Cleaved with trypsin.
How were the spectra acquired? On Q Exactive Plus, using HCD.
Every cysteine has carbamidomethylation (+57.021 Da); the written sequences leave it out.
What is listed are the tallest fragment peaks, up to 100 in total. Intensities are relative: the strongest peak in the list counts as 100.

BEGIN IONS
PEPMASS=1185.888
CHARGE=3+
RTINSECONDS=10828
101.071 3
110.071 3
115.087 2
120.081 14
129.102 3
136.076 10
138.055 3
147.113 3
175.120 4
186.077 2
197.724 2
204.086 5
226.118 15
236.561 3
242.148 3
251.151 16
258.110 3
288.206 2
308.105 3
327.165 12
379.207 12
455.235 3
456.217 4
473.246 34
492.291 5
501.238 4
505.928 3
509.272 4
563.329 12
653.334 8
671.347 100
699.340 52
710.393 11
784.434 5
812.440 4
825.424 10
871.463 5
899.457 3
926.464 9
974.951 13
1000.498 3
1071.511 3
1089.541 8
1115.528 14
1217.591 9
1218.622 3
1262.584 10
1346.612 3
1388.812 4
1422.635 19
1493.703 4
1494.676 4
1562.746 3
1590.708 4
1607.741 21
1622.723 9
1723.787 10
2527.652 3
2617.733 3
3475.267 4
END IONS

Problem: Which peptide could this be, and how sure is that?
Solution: LHQLAFDTYQEFNPQTSLCFS[+27.9949]ESIPTPSNR
Confidence in the match: 0.90

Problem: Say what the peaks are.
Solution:
mz,ion
101.071,imm(Q)
110.071,imm(H)
120.081,imm(F)
136.076,imm(Y)
175.120,y1
226.118,internal PQ
242.148,internal QL
251.151,b2
308.105,internal CF
327.165,internal PQT
379.207,b3
455.235,y4-H2O
456.217,y4-NH3
473.246,y4
492.291,b4
563.329,b5
653.334,y6-H2O
671.347,y6
710.393,b6
784.434,y7
825.424,b7
871.463,y8
926.464,b8
974.951,y17^2
1000.498,y9
1071.511,b9-H2O
1089.541,b9
1115.528,y10
1217.591,b10
1262.584,y11
1346.612,b11
1422.635,y12
1493.703,b12
1590.708,b27^2
1607.741,b13
1622.723,y14
1723.787,y15

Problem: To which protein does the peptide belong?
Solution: Isoform 2 of Somatotropin (GH1, P01241-2), residues 46 to 75.

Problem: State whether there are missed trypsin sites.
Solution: None present.

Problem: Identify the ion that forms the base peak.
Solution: The identity of the m/z 671.347 peak is y6: the last 6 residues (PTPSNR), charge 1+.

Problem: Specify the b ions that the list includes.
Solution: b2, b3, b4, b5, b6, b7, b8, b9, b10, b11, b12, b13 and b27.